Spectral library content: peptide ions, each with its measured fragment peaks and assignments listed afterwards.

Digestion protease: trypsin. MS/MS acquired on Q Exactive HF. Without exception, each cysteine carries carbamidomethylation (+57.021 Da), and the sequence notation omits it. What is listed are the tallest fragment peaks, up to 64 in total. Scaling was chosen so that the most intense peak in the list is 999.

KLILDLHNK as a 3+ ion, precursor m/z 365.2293
<pre>
- [84.081, 999] [K-NH3 immonium]
- [85.065, 29]
- [86.097, 744] [L/I immonium]
- [88.040, 38] [D immonium]
- [101.108, 18] [a(1)]
- [110.072, 127] [H immonium]
- [120.081, 11]
- [129.102, 179] [y(1)-H2O]
- [130.086, 19] [y(1)-NH3]
- [197.164, 54]
- [199.180, 142] [internal LI-CO]
- [225.160, 32] [b(2)-NH3]
- [226.119, 10]
- [227.176, 32] [internal LI]
- [251.151, 27] [internal LH]
- [252.109, 27] [internal HN]
- [261.156, 48] [y(2)]
- [270.120, 11]
- [338.243, 12] [b(3)-NH3]
- [398.214, 56] [y(3)]
- [479.261, 11] [internal LDLH]
- [511.299, 33] [y(4)]
- [566.357, 10] [b(5)-NH3]
- [626.325, 37] [y(5)]
- [739.410, 53] [y(6)]
</pre>
Estimated confidence: secure, 99%

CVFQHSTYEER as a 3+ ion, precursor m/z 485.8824
<pre>
- [102.055, 403] [E immonium]
- [110.071, 999] [H immonium]
- [120.081, 830] [F immonium]
- [129.102, 698]
- [130.086, 263]
- [133.043, 299] [a(1)]
- [136.075, 107] [Y immonium]
- [141.102, 102]
- [144.012, 66]
- [147.113, 223]
- [165.102, 223]
- [175.119, 223] [y(1)]
- [177.102, 203]
- [181.059, 63]
- [182.045, 207]
- [183.149, 306]
- [187.090, 62]
- [199.071, 224]
- [208.427, 265]
- [208.451, 127]
- [209.093, 65]
- [211.144, 74]
- [215.084, 254]
- [216.097, 114]
- [217.082, 371]
- [225.452, 58]
- [226.081, 72]
- [232.111, 779] [a(2)]
- [244.090, 60]
- [245.076, 84]
- [260.105, 81] [b(2)]
- [276.133, 76] [internal FQ]
- [304.159, 224] [y(2)]
- [429.245, 363]
- [557.342, 61]
- [697.310, 103] [y(5)]
- [757.454, 97]
- [784.338, 237] [y(6)]
- [921.397, 216] [y(7)]
- [967.581, 76]
</pre>
Estimated confidence: secure, 99%

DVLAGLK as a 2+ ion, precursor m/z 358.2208
<pre>
- [57.967, 11]
- [72.081, 265] [V immonium]
- [84.081, 64] [K-NH3 immonium]
- [86.092, 12]
- [86.097, 264] [L/I immonium]
- [88.040, 41] [a(1)]
- [89.060, 15]
- [127.086, 64]
- [129.102, 101] [y(1)-H2O]
- [130.086, 67] [y(1)-NH3]
- [142.086, 73]
- [143.117, 19]
- [147.113, 170] [y(1)]
- [157.133, 15] [internal LA-CO]
- [169.097, 59]
- [170.081, 14]
- [185.129, 19] [internal LA]
- [187.108, 999] [a(2)]
- [215.103, 136] [b(2)]
- [242.150, 139] [internal LAG]
- [260.196, 48] [y(2)]
- [317.219, 99] [y(3)]
- [327.239, 77]
- [336.142, 11]
- [355.232, 14] [internal LAGL]
- [388.255, 166] [y(4)]
- [501.340, 292] [y(5)]
</pre>
Estimated confidence: secure, 99%